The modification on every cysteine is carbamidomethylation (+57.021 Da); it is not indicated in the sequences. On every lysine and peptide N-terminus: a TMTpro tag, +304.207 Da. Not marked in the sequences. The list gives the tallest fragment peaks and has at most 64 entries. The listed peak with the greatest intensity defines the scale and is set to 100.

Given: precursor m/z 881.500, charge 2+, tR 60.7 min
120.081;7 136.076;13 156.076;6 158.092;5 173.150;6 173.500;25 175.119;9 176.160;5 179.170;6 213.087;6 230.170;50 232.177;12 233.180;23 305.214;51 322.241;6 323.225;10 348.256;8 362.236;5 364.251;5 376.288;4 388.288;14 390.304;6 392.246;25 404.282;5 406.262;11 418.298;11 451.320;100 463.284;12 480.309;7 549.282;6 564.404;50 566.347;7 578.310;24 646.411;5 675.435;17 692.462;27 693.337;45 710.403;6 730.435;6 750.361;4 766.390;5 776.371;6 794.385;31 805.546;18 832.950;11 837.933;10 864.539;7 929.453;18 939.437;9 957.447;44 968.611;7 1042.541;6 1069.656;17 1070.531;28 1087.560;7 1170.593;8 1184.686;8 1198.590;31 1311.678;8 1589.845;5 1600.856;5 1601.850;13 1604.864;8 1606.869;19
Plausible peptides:
- SADDTYLQLK [99%]
Elemental formula: C66[13C]14H130N14[15N]4O25 | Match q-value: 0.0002 | Protein match: Pleckstrin homology domain containing A7 (Plekha7, A0A0G2K6Z8) | Position in protein: 646-655 | Taxon: Rattus norvegicus | Measured neutral mass: 1760.985 Da | Stretches of unproven order: none
Assignments:
451.320  y1
564.404  y2
692.462  y3
805.546  y4
968.611  y5
1069.656  y6
1184.686  y7
392.246  b1
463.284  b2
578.310  b3
693.337  b4
794.385  b5
957.447  b6
1070.531  b7
1198.590  b8
1311.678  b9
675.435  y3-NH3
776.371  b5-H2O
939.437  b6-H2O
364.251  a1
766.390  a5
929.453  a6
1042.541  a7
1170.593  a8
136.076  immonium Y
305.214  cleaved tag

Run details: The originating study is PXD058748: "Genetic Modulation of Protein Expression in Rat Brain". The biological source of the sample is Rattus norvegicus. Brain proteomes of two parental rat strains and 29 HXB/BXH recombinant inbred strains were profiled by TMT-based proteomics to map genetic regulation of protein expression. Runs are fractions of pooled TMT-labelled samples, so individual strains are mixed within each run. Sample details: material: whole brain. The protein sample was treated with trypsin for digestion. How were the spectra acquired? On Orbitrap Fusion, using HCD.